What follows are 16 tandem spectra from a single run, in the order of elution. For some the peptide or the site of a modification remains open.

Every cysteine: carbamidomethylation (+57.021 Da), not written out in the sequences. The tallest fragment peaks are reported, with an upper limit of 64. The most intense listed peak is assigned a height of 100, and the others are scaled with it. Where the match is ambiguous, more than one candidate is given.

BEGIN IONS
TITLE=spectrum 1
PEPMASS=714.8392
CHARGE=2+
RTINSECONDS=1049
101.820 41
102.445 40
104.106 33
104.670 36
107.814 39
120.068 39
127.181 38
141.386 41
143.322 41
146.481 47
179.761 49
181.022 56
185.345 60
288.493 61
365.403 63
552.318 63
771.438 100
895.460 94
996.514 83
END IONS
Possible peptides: {"QSSETDEVYNKK as its M+1 isotope": "tentative", "Q(+0.98)SSETDEVYNKK": "doubtful"}
Either deamidation, or the instrument picked a heavier isotope.
Identified fragments (best match): 552.318 (y4), 895.460 (y7), 996.514 (y8)

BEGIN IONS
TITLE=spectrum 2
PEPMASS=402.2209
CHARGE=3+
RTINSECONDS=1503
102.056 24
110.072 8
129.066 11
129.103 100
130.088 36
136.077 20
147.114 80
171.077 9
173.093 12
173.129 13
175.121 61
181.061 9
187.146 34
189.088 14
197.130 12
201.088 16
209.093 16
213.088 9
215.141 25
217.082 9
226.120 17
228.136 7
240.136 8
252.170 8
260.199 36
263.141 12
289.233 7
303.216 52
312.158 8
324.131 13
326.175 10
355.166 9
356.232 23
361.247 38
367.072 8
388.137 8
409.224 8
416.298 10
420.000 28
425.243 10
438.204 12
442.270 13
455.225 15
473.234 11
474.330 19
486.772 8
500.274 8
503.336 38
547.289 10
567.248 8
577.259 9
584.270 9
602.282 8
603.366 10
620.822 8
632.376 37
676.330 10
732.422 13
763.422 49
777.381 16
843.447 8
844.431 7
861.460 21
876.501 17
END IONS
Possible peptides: {"TNKEQ(+0.98)EITIK": "confident"}
Formula: C51H89N13O20; Residues whose order the peaks leave open: T1-K3
Identified fragments: 102.056 (Imm-E), 129.103 (y1-H2O), 130.088 (y1-NH3), 147.114 (y1), 260.199 (y2), 361.247 (y3), 388.137 (int(EQ(+0.98)E)), 455.225 (b4-H2O), 473.234 (b4), 474.330 (y4), 486.772 (y8-NH3++), 584.270 (b5-H2O), 602.282 (b5), 603.366 (y5), 732.422 (y6), 843.447 (y7-H2O), 844.431 (y7-NH3), 861.460 (y7)

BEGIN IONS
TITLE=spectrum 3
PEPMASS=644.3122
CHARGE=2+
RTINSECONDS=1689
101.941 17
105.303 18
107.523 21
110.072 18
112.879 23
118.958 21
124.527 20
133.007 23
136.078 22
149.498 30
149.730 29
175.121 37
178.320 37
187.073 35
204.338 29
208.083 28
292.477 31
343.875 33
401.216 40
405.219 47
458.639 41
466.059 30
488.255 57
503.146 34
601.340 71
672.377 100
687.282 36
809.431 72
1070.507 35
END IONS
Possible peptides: {"GEQ(+0.98)YHALSPER": "leaning", "GEQYHALSPER as its M+1 isotope": "doubtful"}
Either deamidation, or the instrument picked a heavier isotope.
Identified fragments (best match): 110.072 (Imm-H), 136.078 (Imm-Y), 175.121 (y1), 187.073 (b2), 401.216 (y3), 405.219 (y7++), 488.255 (y4), 601.340 (y5), 672.377 (y6), 687.282 (b6), 809.431 (y7)

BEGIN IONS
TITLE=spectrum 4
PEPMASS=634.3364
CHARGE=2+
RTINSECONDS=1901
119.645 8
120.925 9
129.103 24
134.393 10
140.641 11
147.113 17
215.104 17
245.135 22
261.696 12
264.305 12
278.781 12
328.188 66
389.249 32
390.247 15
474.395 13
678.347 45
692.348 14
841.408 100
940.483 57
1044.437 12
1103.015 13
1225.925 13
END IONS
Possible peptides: {"VDIVYSSN(+0.98)NKK": "fairly confident"}
Formula: C55H90N14O20; Residues whose order the peaks leave open: V1-D2, S6-N8, N9-K10
Identified fragments: 129.103 (y1-H2O), 147.113 (y1), 215.104 (b2), 328.188 (b3), 389.249 (y3), 678.347 (y6), 841.408 (y7), 940.483 (y8)

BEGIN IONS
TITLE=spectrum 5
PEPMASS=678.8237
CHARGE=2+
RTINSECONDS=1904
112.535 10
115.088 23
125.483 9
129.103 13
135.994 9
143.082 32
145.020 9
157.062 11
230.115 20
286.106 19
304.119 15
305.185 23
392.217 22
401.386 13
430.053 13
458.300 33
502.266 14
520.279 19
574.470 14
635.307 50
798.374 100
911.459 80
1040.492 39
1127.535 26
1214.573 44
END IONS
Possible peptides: {"AASSELYDQSTGK": "confident"}
Formula: C56H89N15O24; Residues whose order the peaks leave open: T11-K13
Identified fragments: 115.088 (a2), 129.103 (y1-H2O), 143.082 (b2), 230.115 (b3), 286.106 (int(SSE-H2O)), 304.119 (int(SSE)), 305.185 (y3), 392.217 (y4), 502.266 (y5-H2O), 520.279 (y5), 635.307 (y6), 798.374 (y7), 911.459 (y8), 1040.492 (y9), 1127.535 (y10), 1214.573 (y11)

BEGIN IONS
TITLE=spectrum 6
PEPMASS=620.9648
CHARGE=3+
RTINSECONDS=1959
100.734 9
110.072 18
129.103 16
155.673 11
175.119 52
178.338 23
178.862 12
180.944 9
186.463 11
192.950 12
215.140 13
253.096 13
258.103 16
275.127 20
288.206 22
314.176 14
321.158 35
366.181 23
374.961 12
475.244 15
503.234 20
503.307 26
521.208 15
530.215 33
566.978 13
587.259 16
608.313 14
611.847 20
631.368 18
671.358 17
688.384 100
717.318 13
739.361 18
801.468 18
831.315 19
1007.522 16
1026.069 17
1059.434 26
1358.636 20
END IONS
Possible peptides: {"IDHHPNDDDLGQNTIR as its M+1 isotope": "fairly confident"}
Formula: C76H118N26O29; Residues whose order the peaks leave open: I1-H3, P5-D9, N13-T14
Identified fragments: 110.072 (Imm-H), 175.119 (y1), 215.140 (int(TI)), 253.096 (int(DH)), 275.127 (int(HH)), 288.206 (y2), 366.181 (b3), 475.244 (a4), 503.234 (b4), 503.307 (y4), 521.208 (b9-H2O++), 530.215 (b9++), 631.368 (y5), 671.358 (y6-NH3), 688.384 (y6), 801.468 (y7), 1059.434 (b9)

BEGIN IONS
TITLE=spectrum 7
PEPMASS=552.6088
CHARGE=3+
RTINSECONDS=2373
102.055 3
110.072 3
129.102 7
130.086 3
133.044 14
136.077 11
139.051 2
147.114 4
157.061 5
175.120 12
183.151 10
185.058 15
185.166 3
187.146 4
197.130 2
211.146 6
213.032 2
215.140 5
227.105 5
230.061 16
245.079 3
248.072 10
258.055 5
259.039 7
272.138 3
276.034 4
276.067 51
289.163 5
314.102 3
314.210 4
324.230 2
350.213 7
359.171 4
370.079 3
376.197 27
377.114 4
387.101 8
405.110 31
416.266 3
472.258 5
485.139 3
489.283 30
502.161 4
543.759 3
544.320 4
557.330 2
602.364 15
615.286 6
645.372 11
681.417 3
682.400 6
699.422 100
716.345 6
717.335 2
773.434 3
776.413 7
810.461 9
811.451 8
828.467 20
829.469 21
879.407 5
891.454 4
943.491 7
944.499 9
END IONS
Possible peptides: {"SRQQDTYMTQLQR as its M+1 isotope": "fairly confident"}
Formula: C67H111N23O24S; Residues whose order the peaks leave open: S1-D5, L11-Q12
Identified fragments: 136.077 (Imm-Y), 175.120 (y1), 416.266 (y3), 544.320 (y4), 615.286 (b5), 645.372 (y5), 716.345 (b6), 776.413 (y6), 879.407 (b7)

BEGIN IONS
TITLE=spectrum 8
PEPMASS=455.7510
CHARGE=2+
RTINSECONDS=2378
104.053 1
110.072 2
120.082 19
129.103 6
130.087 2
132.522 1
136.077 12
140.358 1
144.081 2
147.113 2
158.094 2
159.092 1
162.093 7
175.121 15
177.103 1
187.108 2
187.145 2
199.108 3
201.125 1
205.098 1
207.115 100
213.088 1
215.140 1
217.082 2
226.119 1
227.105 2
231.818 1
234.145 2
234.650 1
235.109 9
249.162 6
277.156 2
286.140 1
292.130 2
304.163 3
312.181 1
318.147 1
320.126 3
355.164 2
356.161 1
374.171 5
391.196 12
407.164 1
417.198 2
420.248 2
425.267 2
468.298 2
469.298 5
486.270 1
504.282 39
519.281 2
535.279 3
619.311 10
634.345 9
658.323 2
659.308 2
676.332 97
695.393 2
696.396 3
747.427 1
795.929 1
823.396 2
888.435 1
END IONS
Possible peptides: {"YLVN(+0.98)SVSK": "fairly confident"}
Formula: C41H67N9O14; Residues whose order the peaks leave open: S5-V6
Identified fragments: 129.103 (y1-H2O), 130.087 (y1-NH3), 136.077 (Imm-Y), 147.113 (y1), 234.145 (y2), 249.162 (a2), 277.156 (b2), 420.248 (y4), 535.279 (y5), 634.345 (y6), 747.427 (y7)

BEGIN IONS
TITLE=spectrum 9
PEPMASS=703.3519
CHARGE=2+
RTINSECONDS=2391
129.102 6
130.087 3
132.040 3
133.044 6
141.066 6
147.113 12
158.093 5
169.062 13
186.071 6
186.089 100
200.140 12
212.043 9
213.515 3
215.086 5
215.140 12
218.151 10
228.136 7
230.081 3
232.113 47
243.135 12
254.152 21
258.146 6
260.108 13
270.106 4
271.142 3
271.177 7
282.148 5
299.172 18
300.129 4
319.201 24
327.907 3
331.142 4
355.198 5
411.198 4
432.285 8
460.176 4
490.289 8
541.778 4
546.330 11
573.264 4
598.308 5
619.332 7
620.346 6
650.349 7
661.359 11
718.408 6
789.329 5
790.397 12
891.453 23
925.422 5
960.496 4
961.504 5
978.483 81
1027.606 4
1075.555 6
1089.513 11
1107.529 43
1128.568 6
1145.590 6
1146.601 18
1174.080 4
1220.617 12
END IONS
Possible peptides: {"ANIESTEN(+0.98)NITAK": "fairly confident", "ANIESTENN(+0.98)ITAK": "doubtful"}
Too few site-determining ions to place the modification firmly.
Formula: C57H96N16O25; Residues whose order the peaks leave open: A1-N2
Identified fragments (best match): 129.102 (y1-H2O), 130.087 (y1-NH3), 147.113 (y1), 158.093 (a2), 169.062 (b2-NH3), 186.089 (b2), 200.140 (y2-H2O), 215.140 (int(IT)), 218.151 (y2), 228.136 (int(NI)), 230.081 (int(N(+0.98)N)), 243.135 (int(IE)), 271.177 (a3), 282.148 (b3-NH3), 299.172 (b3), 319.201 (y3), 411.198 (b4-NH3), 432.285 (y4), 546.330 (y5), 661.359 (y6), 790.397 (y7), 891.453 (y8), 978.483 (y9), 1089.513 (y10-H2O), 1107.529 (y10), 1220.617 (y11)

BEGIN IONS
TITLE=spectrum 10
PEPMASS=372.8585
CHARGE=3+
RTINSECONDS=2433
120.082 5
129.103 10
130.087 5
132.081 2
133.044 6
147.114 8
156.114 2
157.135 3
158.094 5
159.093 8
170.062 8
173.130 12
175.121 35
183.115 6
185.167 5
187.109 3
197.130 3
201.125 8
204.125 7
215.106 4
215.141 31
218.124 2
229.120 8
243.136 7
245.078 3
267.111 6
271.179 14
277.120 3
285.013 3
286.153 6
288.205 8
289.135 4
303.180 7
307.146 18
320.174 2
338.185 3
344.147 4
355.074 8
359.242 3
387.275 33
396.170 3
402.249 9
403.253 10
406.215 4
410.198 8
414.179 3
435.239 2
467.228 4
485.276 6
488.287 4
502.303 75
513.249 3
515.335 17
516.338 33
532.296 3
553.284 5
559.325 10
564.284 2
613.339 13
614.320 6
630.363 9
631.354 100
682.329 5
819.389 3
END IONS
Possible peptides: {"PSIHEFVCK": "fairly confident"}
Formula: C50H77N13O14S; Residues whose order the peaks leave open: P1-I3
Identified fragments: 120.082 (Imm-F), 129.103 (y1-H2O), 130.087 (y1-NH3), 133.044 (Imm-C(cam)), 147.114 (y1), 218.124 (b4++), 289.135 (y2-H2O), 307.146 (y2), 406.215 (y3), 410.198 (y6++), 435.239 (b4), 553.284 (y4), 564.284 (b5), 682.329 (y5), 819.389 (y6)

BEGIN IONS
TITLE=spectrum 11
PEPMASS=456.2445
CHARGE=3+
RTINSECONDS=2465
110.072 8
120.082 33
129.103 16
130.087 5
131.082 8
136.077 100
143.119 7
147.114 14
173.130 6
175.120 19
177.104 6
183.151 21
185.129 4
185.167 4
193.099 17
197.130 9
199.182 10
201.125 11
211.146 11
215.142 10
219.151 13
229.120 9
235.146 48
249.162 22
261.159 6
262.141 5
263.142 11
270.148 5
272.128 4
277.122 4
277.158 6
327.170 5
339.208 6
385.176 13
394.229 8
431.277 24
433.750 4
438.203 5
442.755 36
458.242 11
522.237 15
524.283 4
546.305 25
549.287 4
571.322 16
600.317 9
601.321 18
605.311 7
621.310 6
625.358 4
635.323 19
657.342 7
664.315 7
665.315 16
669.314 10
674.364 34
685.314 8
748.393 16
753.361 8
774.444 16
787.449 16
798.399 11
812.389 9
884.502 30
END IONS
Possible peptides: {"YVGYPLQN(+0.98)QKR": "fairly confident"}
Formula: C62H95N17O18; Residues whose order the peaks leave open: Y1-V2, Q9-K10
Identified fragments: 136.077 (Imm-Y), 175.120 (y1), 183.151 (int(PL-CO)), 211.146 (int(PL)), 235.146 (a2), 263.142 (b2), 339.208 (int(PLQ)), 394.229 (y6++), 431.277 (y3), 442.755 (y7++), 524.283 (y8++), 546.305 (y4), 657.342 (y5-NH3), 674.364 (y5), 787.449 (y6), 884.502 (y7)

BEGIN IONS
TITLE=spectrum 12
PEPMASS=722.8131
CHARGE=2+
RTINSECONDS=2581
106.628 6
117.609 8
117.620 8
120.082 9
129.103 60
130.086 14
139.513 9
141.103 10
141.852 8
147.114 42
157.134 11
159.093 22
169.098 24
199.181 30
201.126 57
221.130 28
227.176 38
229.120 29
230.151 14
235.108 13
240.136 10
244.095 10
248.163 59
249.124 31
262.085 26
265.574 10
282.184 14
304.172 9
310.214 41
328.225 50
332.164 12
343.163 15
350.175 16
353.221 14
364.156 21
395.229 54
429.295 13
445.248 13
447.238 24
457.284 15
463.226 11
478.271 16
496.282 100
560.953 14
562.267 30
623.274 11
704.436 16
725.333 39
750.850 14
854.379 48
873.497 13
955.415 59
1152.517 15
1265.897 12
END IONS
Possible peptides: {"VENM(+15.99)TEYN(+0.98)NWK": "confident"}
Formula: C62H89N15O23S; Residues whose order the peaks leave open: V1-E2, N9-W10
Identified fragments: 129.103 (y1-H2O), 130.086 (y1-NH3), 147.114 (y1), 159.093 (Imm-W), 201.126 (a2), 229.120 (b2), 343.163 (b3), 447.238 (y3), 562.267 (y4), 725.333 (y5), 854.379 (y6), 955.415 (y7)

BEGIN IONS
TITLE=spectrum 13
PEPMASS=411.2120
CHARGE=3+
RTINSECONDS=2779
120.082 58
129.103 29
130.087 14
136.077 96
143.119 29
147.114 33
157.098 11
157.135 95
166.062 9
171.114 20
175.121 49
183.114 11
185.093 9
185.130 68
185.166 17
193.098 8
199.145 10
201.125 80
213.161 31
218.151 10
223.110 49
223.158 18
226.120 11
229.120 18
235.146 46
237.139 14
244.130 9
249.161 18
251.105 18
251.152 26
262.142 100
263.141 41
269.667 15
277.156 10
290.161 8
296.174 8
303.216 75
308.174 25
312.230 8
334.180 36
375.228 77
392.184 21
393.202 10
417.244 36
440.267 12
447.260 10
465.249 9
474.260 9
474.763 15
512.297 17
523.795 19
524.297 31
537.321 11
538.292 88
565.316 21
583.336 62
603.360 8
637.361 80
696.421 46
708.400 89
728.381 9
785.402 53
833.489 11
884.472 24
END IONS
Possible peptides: {"PSYVGYFDKR": "confident"}
Formula: C58H82N14O16; Residues whose order the peaks leave open: P1-S2, F7-D8
Identified fragments: 120.082 (Imm-F), 136.077 (Imm-Y), 157.098 (a2), 175.121 (y1), 185.093 (b2), 303.216 (y2), 393.202 (y6++), 565.316 (y4), 728.381 (y5), 785.402 (y6), 884.472 (y7)

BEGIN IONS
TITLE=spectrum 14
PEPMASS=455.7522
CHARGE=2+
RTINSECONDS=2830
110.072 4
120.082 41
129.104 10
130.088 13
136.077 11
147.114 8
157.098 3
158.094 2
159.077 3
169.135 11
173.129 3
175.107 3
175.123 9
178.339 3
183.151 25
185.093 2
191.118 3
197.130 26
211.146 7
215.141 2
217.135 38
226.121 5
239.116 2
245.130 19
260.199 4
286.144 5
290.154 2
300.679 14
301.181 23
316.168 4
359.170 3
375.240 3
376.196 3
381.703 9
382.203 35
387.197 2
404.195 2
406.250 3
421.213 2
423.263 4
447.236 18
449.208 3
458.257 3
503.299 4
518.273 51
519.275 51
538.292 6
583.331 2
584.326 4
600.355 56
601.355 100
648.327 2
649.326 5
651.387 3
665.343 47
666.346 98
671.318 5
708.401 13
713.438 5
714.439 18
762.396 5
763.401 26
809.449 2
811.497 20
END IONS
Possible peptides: {"TTGIN(+0.98)YLK": "fairly confident"}
Formula: C41H67N9O14; Residues whose order the peaks leave open: none
Identified fragments: 129.104 (y1-H2O), 130.088 (y1-NH3), 136.077 (Imm-Y), 147.114 (y1), 175.107 (a2), 185.093 (b2-H2O), 260.199 (y2), 423.263 (y3), 447.236 (p-NH3++), 538.292 (y4), 651.387 (y5), 708.401 (y6), 809.449 (y7)

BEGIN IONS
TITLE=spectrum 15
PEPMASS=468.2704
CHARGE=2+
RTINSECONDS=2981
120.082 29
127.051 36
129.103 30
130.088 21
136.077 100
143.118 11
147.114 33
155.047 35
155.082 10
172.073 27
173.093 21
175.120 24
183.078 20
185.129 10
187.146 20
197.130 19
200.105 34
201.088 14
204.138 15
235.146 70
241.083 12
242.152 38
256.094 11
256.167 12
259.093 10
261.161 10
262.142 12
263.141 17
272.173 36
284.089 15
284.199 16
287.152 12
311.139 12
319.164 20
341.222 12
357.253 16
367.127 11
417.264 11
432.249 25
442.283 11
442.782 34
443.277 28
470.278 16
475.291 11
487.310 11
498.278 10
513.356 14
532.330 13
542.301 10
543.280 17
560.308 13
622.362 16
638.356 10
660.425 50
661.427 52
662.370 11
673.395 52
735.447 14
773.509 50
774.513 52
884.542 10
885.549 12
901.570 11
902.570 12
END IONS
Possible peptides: {"YVIQIN(+0.98)GK": "confident"}
Formula: C43H70N10O13; Residues whose order the peaks leave open: Y1-V2
Identified fragments: 129.103 (y1-H2O), 130.088 (y1-NH3), 136.077 (Imm-Y), 147.114 (y1), 204.138 (y2), 235.146 (a2), 263.141 (b2), 319.164 (y3), 341.222 (int(VIQ)), 432.249 (y4), 543.280 (y5-NH3), 560.308 (y5), 673.395 (y6)

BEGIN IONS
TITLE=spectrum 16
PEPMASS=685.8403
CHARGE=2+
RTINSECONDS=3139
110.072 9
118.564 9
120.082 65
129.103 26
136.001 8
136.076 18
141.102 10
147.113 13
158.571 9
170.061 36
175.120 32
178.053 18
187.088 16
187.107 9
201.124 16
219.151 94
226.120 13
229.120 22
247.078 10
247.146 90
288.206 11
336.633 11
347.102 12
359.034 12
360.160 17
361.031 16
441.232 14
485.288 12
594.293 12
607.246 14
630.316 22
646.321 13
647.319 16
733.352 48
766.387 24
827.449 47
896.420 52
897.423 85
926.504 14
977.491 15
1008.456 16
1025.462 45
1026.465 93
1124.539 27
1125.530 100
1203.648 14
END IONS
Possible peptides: {"VFVEYSNDQ(+0.98)IR": "leaning", "VFVEYSN(+0.98)DQIR": "doubtful"}
Too few site-determining ions to place the modification firmly.
Identified fragments (best match): 120.082 (Imm-F), 136.076 (Imm-Y), 175.120 (y1), 219.151 (a2), 247.146 (b2), 288.206 (y2), 646.321 (y5), 733.352 (y6), 896.420 (y7), 1025.462 (y8), 1124.539 (y9)

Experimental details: Peptides were produced with trypsin as the protease. Fragmentation was carried out by HCD, with Orbitrap Fusion Lumos as the instrument.